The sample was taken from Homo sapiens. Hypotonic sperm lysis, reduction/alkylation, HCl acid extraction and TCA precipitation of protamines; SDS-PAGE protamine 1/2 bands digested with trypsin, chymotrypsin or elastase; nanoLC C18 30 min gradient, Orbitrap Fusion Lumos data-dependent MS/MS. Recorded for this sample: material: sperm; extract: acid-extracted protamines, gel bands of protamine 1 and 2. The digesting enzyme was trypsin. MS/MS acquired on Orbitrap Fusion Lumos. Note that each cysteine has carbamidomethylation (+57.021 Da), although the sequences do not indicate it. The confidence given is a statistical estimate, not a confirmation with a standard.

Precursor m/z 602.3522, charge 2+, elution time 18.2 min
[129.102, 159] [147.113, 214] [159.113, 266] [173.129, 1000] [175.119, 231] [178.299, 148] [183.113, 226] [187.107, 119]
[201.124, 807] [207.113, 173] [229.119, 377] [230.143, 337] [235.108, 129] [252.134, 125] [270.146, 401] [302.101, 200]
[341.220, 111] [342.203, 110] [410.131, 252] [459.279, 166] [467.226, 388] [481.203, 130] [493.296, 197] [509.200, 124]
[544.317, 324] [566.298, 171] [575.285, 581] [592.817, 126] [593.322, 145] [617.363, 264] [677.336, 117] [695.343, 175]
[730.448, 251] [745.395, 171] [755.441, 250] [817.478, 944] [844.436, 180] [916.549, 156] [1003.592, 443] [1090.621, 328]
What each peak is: y1-H2O+ 129.10, y1+ 147.11, internal-SV-CO 159.11, a2+ 173.13, b2-H2O+ 183.11, internal-SV 187.11, b2+ 201.12, b3-H2O+ 270.15, y9-H2O++ 493.30, y5+ 617.36, y6+ 730.45, y7+ 817.48, y8+ 916.55, y9+ 1003.59, y10+ 1090.62
Shortlist:
- LSSVSLQQTIK - 0.99
Mods: none
Chemical formula: C52H94N14O18
Bonds covered: 7 of 10
Organism: Homo sapiens
Residues the ladder does not order: Q7-I10